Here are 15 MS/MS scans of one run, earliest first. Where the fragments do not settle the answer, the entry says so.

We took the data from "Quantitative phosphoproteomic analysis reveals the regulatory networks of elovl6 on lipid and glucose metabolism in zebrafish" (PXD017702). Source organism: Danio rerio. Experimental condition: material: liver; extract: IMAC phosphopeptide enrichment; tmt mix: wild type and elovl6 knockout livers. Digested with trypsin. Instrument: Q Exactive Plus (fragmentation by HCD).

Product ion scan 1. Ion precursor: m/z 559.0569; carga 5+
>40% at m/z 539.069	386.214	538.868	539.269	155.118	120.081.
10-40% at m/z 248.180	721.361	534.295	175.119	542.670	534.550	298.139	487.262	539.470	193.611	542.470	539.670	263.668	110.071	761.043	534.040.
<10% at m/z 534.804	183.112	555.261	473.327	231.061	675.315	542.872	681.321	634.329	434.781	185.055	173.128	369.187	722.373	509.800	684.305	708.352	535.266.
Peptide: [TMT6plex]-SLDDGTGGHHHHT[Phospho]PNPTSFTPNR
Certainty: 40%
Could also be: [TMT6plex]-S[Phospho]LDDGTGGHHHHTPNPTSFTPNR (25%); [TMT6plex]-SLDDGTGGHHHHTPNPT[Phospho]SFTPNR (15%)
Too few site-determining ions to place the modification firmly.
Protein's organism: Danio rerio
Precursor neutral mass: 2790.248 Da
Assignments, taking the likeliest candidate: 386.214 -> y3; 120.081 -> immonium F; 721.361 -> y6; 175.119 -> y1; 487.262 -> y4; 193.611 -> y3²⁺; 110.071 -> immonium H; 634.329 -> y5; 369.187 -> y3-NH3

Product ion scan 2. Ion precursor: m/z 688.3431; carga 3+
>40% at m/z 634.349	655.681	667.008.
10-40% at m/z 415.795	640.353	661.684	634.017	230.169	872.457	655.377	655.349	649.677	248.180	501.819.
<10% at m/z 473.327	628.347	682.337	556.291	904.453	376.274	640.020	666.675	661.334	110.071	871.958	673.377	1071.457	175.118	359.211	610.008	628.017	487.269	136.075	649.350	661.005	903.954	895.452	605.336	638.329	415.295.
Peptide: [TMT6plex]-EQS[Phospho]M[Oxidation]MEGDK[TMT6plex]PK[TMT6plex]
Certainty: 50%
Could also be: [TMT6plex]-EQS[Phospho]MM[Oxidation]EGDK[TMT6plex]PK[TMT6plex] (45%)
Too few site-determining ions to place the modification firmly.
Protein's organism: Danio rerio
Precursor neutral mass: 2062.007 Da
Assignments, taking the likeliest candidate: 655.681 -> p-H3PO4³⁺; 667.008 -> p-CH4SO³⁺; 415.795 -> y3²⁺; 230.169 -> whole tag; 501.819 -> y5²⁺; 473.327 -> y2; 682.337 -> p-H2O³⁺; 556.291 -> b3-H3PO4; 376.274 -> y1; 359.211 -> b1; 487.269 -> b2

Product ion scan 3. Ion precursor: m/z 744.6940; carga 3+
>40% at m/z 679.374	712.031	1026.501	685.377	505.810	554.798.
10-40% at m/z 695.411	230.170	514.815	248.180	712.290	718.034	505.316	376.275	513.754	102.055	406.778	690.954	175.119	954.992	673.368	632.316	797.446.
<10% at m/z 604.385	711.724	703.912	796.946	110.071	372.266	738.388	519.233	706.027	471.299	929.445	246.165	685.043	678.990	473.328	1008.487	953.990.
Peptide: [TMT6plex]-K[TMT6plex]RS[Phospho]ES[Phospho]PPAELPSC[Carbamidomethyl]R
Certainty: 99%
Protein's organism: Danio rerio
Precursor neutral mass: 2231.060 Da
Order taken from the database: K1-R2, S3-S5, P7-E9, P11-C13
Assignments: 712.031 -> p-H3PO4³⁺; 1026.501 -> y9; 554.798 -> b5-H3PO4²⁺; 230.170 -> whole tag; 513.754 -> y9²⁺; 102.055 -> immonium E; 406.778 -> b3-H3PO4²⁺; 175.119 -> y1; 632.316 -> y5; 372.266 -> b2²⁺; 519.233 -> y4; 471.299 -> b4-H3PO4²⁺; 929.445 -> y8; 1008.487 -> y9-H2O

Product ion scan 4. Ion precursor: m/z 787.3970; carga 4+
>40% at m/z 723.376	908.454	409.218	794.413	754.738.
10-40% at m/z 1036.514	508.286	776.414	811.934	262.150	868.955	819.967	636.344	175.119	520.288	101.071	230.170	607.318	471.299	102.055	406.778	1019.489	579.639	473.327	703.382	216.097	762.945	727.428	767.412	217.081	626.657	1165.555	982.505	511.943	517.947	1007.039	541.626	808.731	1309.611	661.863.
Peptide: [TMT6plex]-RK[TMT6plex]S[Phospho]EPSVTQANTGSEQNASQVFSR
Certainty: 99%
Protein's organism: Danio rerio
Precursor neutral mass: 3145.559 Da
Order taken from the database: R1-E4, P5-V7, T8-Q9, G13-S14
Assignments: 723.376 -> y6; 908.454 -> y8; 409.218 -> y3; 794.413 -> y7; 1036.514 -> y9; 508.286 -> y4; 776.414 -> b9²⁺; 811.934 -> b10²⁺; 262.150 -> y2; 868.955 -> b11²⁺; 819.967 -> b11-H3PO4²⁺; 636.344 -> y5; 175.119 -> y1; 520.288 -> b4²⁺; 101.071 -> immonium Q; 230.170 -> whole tag; 471.299 -> b4-H3PO4²⁺; 102.055 -> immonium E; 406.778 -> b3-H3PO4²⁺; 1019.489 -> y9-NH3; 579.639 -> b11³⁺; 703.382 -> b8-H2O²⁺; 216.097 -> int. NT; 762.945 -> b10-H3PO4²⁺; 727.428 -> b9-H3PO4²⁺; 767.412 -> b9-H2O²⁺; 217.081 -> int. SE; 1165.555 -> y10; 982.505 -> b14-H2O²⁺; 517.947 -> b9³⁺; 1007.039 -> b15-H3PO4²⁺; 541.626 -> b10³⁺; 808.731 -> b18³⁺; 1309.611 -> y12; 661.863 -> b7²⁺

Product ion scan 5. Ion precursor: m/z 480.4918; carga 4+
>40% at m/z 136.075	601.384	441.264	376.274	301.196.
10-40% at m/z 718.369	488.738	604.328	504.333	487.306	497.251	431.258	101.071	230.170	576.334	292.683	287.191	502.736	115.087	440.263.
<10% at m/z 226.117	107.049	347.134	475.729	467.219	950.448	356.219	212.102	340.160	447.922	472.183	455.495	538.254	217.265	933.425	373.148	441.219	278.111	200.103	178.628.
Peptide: [TMT6plex]-GPGYNYS[Phospho]AAQPQK[TMT6plex]
Certainty: 98%
Protein's organism: Danio rerio
Precursor neutral mass: 1917.938 Da
Order taken from the database: P2-G3, Y6-Q10
Assignments: 136.075 -> immonium Y; 601.384 -> y3; 441.264 -> b3; 376.274 -> y1; 301.196 -> y3²⁺; 718.369 -> b5; 604.328 -> b4; 504.333 -> y2; 487.306 -> y2-NH3; 101.071 -> immonium Q; 230.170 -> whole tag; 576.334 -> a4; 292.683 -> y3-NH3²⁺; 287.191 -> b1; 226.117 -> int. QP; 950.448 -> b7-H3PO4; 278.111 -> int. YN; 200.103 -> int. AQ

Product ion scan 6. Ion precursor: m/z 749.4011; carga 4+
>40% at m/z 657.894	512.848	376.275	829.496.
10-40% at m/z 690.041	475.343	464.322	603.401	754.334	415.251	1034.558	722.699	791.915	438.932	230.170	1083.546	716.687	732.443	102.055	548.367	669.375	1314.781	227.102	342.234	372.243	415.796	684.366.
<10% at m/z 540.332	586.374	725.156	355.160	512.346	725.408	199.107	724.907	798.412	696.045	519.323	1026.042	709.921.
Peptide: [TMT6plex]-TLPRPSRPPT[Phospho]PPTQSQDPEQVK[TMT6plex]
Certainty: 70%
Could also be: [TMT6plex]-T[Phospho]LPRPSRPPTPPTQSQDPEQVK[TMT6plex] (10%); [TMT6plex]-TLPRPS[Phospho]RPPTPPTQSQDPEQVK[TMT6plex] (5%)
Too few site-determining ions to place the modification firmly.
Protein's organism: Danio rerio
Precursor neutral mass: 2993.575 Da
Assignments, taking the likeliest candidate: 657.894 -> b10-H3PO4²⁺; 376.275 -> y1; 829.496 -> y5; 475.343 -> y2; 603.401 -> y3; 415.251 -> y5²⁺; 1034.558 -> b17-H3PO4²⁺; 722.699 -> b17³⁺; 791.915 -> y12²⁺; 230.170 -> whole tag; 1083.546 -> b17²⁺; 732.443 -> y4; 102.055 -> immonium E; 1314.781 -> b10-H3PO4; 227.102 -> int. PE; 586.374 -> y3-NH3; 725.156 -> p-H3PO4⁴⁺ isotope; 355.160 -> int. PEQ; 725.408 -> p-H3PO4⁴⁺ 2nd isotope; 199.107 -> int. PT; 724.907 -> p-H3PO4⁴⁺; 519.323 -> b7²⁺; 1026.042 -> b16²⁺

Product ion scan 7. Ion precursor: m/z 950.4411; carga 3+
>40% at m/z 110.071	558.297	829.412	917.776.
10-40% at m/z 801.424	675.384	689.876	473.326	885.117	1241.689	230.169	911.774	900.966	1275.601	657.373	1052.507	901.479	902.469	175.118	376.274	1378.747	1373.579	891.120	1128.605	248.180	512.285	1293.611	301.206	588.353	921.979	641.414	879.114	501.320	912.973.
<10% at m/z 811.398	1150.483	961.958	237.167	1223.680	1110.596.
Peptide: [TMT6plex]-ASLSSPPTASLHPGS[Phospho]PGS[Phospho]PSSPGTGAR
Certainty: 85%
Protein's organism: Danio rerio
Precursor neutral mass: 2848.301 Da
Order taken from the database: S2-L3, P6-S10, P13-S15, P16-S18, P19-S21, P22-A26
Assignments: 110.071 -> immonium H; 558.297 -> y6; 829.412 -> y9; 917.776 -> p-H3PO4³⁺; 801.424 -> b15-H3PO4²⁺; 675.384 -> b5; 689.876 -> b12²⁺; 473.326 -> a3; 1241.689 -> b11; 230.169 -> whole tag; 657.373 -> b5-H2O; 1052.507 -> y12-H3PO4; 175.118 -> y1; 1378.747 -> b12; 1373.579 -> y15-H3PO4; 1128.605 -> b10; 301.206 -> b1; 588.353 -> b4; 501.320 -> b3; 811.398 -> y9-H2O; 1150.483 -> y12; 961.958 -> b18-H3PO4²⁺; 1223.680 -> b11-H2O; 1110.596 -> b10-H2O

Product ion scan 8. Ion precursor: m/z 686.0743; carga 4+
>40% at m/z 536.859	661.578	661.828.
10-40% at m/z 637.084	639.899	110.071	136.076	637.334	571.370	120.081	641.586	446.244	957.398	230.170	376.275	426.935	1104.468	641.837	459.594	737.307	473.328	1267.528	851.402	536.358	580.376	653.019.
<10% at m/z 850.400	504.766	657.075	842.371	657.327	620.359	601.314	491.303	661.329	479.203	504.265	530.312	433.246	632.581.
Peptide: [TMT6plex]-SEPDS[Phospho]DDFYHS[Phospho]PK[TMT6plex]LEK[TMT6plex]
Certainty: 98%
Protein's organism: Danio rerio
Precursor neutral mass: 2740.268 Da
Order taken from the database: S1-E2, P3-D6, D7-Y9, P12-E15
Assignments: 536.859 -> y5²⁺; 661.578 -> p-H3PO4⁴⁺; 661.828 -> p-H3PO4⁴⁺ isotope; 639.899 -> y7-H3PO4²⁺; 110.071 -> immonium H; 136.076 -> immonium Y; 571.370 -> y6-H3PO4²⁺; 120.081 -> immonium F; 446.244 -> b2; 957.398 -> b7-H3PO4; 230.170 -> whole tag; 376.275 -> y1; 1104.468 -> b8-H3PO4; 459.594 -> y7³⁺; 1267.528 -> b9-H3PO4; 842.371 -> b6-H3PO4; 620.359 -> y6²⁺; 601.314 -> y10³⁺

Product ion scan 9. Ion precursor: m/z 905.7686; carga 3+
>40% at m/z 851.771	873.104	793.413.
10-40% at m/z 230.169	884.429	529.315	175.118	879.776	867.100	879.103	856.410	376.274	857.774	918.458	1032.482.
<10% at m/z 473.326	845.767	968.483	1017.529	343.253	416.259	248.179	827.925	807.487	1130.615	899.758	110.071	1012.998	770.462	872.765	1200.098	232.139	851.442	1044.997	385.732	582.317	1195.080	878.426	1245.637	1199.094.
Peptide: [TMT6plex]-LADAM[Oxidation]SES[Phospho]PSRDIVGSGTAELQR
Certainty: 85%
Protein's organism: Danio rerio
Precursor neutral mass: 2714.284 Da
Order taken from the database: A2-D3, A4-S8, P9-R11, G15-E20, L21-Q22
Assignments: 873.104 -> p-H3PO4³⁺; 793.413 -> y15²⁺; 230.169 -> whole tag; 884.429 -> p-CH4SO³⁺; 529.315 -> b3; 175.118 -> y1; 918.458 -> y9; 1032.482 -> b8-H3PO4; 1017.529 -> y10; 343.253 -> b1; 416.259 -> y3; 827.925 -> y16-H3PO4²⁺; 1130.615 -> y11; 899.758 -> p-H2O³⁺; 1044.997 -> y20-H3PO4²⁺; 1245.637 -> y12

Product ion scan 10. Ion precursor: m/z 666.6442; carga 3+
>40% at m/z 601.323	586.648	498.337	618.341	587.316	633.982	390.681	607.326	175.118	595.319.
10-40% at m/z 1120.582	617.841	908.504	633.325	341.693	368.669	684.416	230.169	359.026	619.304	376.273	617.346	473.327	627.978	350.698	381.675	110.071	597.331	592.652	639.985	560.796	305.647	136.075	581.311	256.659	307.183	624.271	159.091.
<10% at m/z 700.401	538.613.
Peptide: [TMT6plex]-GRS[Phospho]TS[Phospho]PDSHWPLLR
Certainty: 95%
Protein's organism: Danio rerio
Precursor neutral mass: 1996.911 Da
Order taken from the database: G1-S3, T4-S5, P6-D7, S8-H9, P11-L13
Assignments: 498.337 -> y4; 633.982 -> p-H3PO4³⁺; 390.681 -> b5-H3PO4²⁺; 175.118 -> y1; 1120.582 -> y9; 908.504 -> y7; 684.416 -> y5; 230.169 -> whole tag; 110.071 -> immonium H; 560.796 -> y9²⁺; 305.647 -> b3²⁺; 256.659 -> b3-H3PO4²⁺; 307.183 -> b4-H3PO4²⁺; 159.091 -> immonium W

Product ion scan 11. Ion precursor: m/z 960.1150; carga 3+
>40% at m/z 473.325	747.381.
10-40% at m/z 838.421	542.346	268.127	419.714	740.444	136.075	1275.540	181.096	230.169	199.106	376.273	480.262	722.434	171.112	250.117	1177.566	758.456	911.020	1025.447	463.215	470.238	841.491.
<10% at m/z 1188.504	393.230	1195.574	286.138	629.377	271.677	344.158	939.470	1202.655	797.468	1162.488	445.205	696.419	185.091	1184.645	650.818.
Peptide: [TMT6plex]-YSPTS[Phospho]PTYSPTSPTYTPTS[Phospho]PK[TMT6plex]
Certainty: 85%
Could also be: [TMT6plex]-YSPT[Phospho]SPTYSPTSPTYTPTS[Phospho]PK[TMT6plex] (10%)
Too few site-determining ions to place the modification firmly.
Protein's organism: Danio rerio
Precursor neutral mass: 2877.323 Da
Order taken from the database: P3-S12, P13-Y15, P17-S19
Assignments, taking the likeliest candidate: 473.325 -> y2; 747.381 -> b5-H3PO4; 838.421 -> y5; 542.346 -> y3-H3PO4; 268.127 -> int. SPT-H2O; 419.714 -> y5²⁺; 740.444 -> y5-H3PO4; 136.075 -> immonium Y; 1275.540 -> b9-H2O; 181.096 -> int. PT-H2O; 230.169 -> whole tag; 199.106 -> int. PT; 376.273 -> y1; 480.262 -> b2; 171.112 -> int. PT-CO; 1025.447 -> b7-H2O; 463.215 -> int. PTYT; 470.238 -> y6²⁺; 841.491 -> y6-H3PO4; 1188.504 -> b8-H2O; 393.230 -> b1; 1195.574 -> b9-H3PO4; 286.138 -> int. SPT; 271.677 -> y3-H3PO4²⁺; 939.470 -> y6; 1202.655 -> y9-H3PO4; 185.091 -> int. SP; 650.818 -> y9²⁺

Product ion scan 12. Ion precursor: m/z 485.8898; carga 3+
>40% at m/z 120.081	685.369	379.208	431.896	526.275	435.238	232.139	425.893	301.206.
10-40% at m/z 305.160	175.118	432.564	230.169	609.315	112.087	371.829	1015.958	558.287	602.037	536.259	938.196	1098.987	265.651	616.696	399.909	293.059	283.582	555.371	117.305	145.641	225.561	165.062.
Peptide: [TMT6plex]-AISS[Phospho]DM[Oxidation]FFGR
Certainty: 70%
Could also be: [TMT6plex]-AIS[Phospho]SDM[Oxidation]FFGR (30%)
Too few site-determining ions to place the modification firmly.
Protein's organism: Danio rerio
Precursor neutral mass: 1454.648 Da
Assignments, taking the likeliest candidate: 120.081 -> immonium F; 685.369 -> b5-H3PO4; 379.208 -> y3; 526.275 -> y4; 232.139 -> y2; 301.206 -> b1; 175.118 -> y1; 230.169 -> whole tag; 609.315 -> y5-CH4SO; 112.087 -> immonium R-NH3

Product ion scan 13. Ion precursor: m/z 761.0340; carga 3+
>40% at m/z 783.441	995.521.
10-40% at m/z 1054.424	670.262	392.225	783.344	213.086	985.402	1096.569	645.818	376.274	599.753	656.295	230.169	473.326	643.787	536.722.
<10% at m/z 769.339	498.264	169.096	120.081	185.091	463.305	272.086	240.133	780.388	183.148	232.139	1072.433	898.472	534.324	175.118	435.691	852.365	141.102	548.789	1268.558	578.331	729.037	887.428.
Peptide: [TMT6plex]-SS[Phospho]GELSDSLTPDPNNLLGR
Certainty: 70%
Could also be: [TMT6plex]-S[Phospho]SGELSDSLTPDPNNLLGR (30%)
Too few site-determining ions to place the modification firmly.
Protein's organism: Danio rerio
Precursor neutral mass: 2280.080 Da
Assignments, taking the likeliest candidate: 783.441 -> y7; 995.521 -> y9; 1054.424 -> b8-H2O; 670.262 -> b4; 392.225 -> y7²⁺; 783.344 -> b5; 213.086 -> int. PD; 985.402 -> b7; 1096.569 -> y10; 230.169 -> whole tag; 498.264 -> y9²⁺; 185.091 -> int. PD-CO; 232.139 -> y2; 1072.433 -> b8; 898.472 -> y8; 175.118 -> y1; 852.365 -> b6-H2O; 548.789 -> y10²⁺; 1268.558 -> b10-H2O; 887.428 -> b7-H3PO4

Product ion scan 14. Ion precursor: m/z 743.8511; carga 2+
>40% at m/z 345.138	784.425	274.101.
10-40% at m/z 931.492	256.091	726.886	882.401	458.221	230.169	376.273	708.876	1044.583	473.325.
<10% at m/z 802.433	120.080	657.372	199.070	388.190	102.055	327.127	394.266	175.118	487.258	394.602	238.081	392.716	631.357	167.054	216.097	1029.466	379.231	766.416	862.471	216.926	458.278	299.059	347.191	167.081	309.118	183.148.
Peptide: [Acetyl]-SSGALFPSLVS[Phospho]GSR
Certainty: 65%
Could also be: [Acetyl]-SSGALFPSLVSGS[Phospho]R (30%)
Too few site-determining ions to place the modification firmly.
Precursor neutral mass: 1485.688 Da
Assignments, taking the likeliest candidate: 345.138 -> b4; 784.425 -> y8-H3PO4; 274.101 -> b3; 931.492 -> y9-H3PO4; 256.091 -> b3-H2O; 882.401 -> y8; 458.221 -> b5; 1044.583 -> y10-H3PO4; 120.080 -> immonium F; 199.070 -> b2-H2O; 388.190 -> y4-H3PO4; 102.055 -> a1; 327.127 -> b4-H2O; 175.118 -> y1; 487.258 -> y5-H3PO4; 392.716 -> y8-H3PO4²⁺; 216.097 -> int. SGA; 1029.466 -> y9

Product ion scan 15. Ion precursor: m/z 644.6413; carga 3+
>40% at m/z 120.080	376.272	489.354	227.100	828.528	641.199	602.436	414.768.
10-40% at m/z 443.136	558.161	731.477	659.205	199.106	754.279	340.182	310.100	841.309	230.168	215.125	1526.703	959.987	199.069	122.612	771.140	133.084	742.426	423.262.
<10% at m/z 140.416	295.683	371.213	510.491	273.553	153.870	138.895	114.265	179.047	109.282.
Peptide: [Acetyl]-S[Phospho]SEDDTISFPELIK[TMT6plex]
Certainty: 50%
Could also be: [Acetyl]-SS[Phospho]EDDTISFPELIK[TMT6plex] (45%)
Too few site-determining ions to place the modification firmly.
Protein's organism: Danio rerio
Precursor neutral mass: 1930.902 Da
Assignments, taking the likeliest candidate: 120.080 -> immonium F; 376.272 -> y1; 489.354 -> y2; 227.100 -> int. PE; 828.528 -> y5; 602.436 -> y3; 414.768 -> y5²⁺; 443.136 -> b4-H3PO4; 558.161 -> b5-H3PO4; 731.477 -> y4; 659.205 -> b6-H3PO4; 199.106 -> int. PE-CO; 340.182 -> int. PEL; 230.168 -> whole tag; 199.069 -> b2-H3PO4